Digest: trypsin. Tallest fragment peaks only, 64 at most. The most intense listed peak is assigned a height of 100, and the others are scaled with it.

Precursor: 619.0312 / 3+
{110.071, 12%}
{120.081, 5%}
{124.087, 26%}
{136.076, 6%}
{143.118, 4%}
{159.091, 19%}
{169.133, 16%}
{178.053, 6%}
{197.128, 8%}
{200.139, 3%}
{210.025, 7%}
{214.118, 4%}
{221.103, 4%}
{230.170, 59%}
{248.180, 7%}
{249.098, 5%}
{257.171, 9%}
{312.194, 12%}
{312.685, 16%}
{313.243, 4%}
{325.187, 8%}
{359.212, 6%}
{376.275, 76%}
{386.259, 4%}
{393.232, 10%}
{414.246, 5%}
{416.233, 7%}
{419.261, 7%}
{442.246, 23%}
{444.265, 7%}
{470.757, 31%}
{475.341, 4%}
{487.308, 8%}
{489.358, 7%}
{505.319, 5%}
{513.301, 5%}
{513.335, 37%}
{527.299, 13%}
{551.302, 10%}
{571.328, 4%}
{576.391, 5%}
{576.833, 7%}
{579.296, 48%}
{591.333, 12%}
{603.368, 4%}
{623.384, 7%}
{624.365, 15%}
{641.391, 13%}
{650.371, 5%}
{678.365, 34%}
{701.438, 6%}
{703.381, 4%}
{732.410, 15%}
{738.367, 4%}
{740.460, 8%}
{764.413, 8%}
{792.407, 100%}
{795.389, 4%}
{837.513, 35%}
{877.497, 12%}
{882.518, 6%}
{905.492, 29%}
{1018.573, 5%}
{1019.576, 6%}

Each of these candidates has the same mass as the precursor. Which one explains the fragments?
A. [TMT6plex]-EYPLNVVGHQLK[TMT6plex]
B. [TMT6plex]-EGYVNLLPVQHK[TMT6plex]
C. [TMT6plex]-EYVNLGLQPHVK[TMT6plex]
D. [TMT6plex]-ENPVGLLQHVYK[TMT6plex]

B; [TMT6plex]-EGYVNLLPVQHK[TMT6plex].

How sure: firm
What each peak is:
- 110.071: H immonium
- 136.076: Y immonium
- 169.133: internal-PV-CO
- 197.128: internal-PV
- 214.118: internal-VN
- 230.170: tag ion
- 257.171: y2++
- 312.685: y3-NH3++
- 325.187: internal-PVQ
- 359.212: b1
- 376.275: y1
- 416.233: b2
- 419.261: y5++
- 513.335: y2
- 551.302: a3
- 579.296: b3
- 623.384: y3-H2O
- 624.365: y3-NH3
- 641.391: y3
- 650.371: a4
- 678.365: b4
- 740.460: y4
- 764.413: a5
- 792.407: b5
- 837.513: y5
- 877.497: a6
- 905.492: b6
- 1018.573: b7
- 1019.576: b7 isotope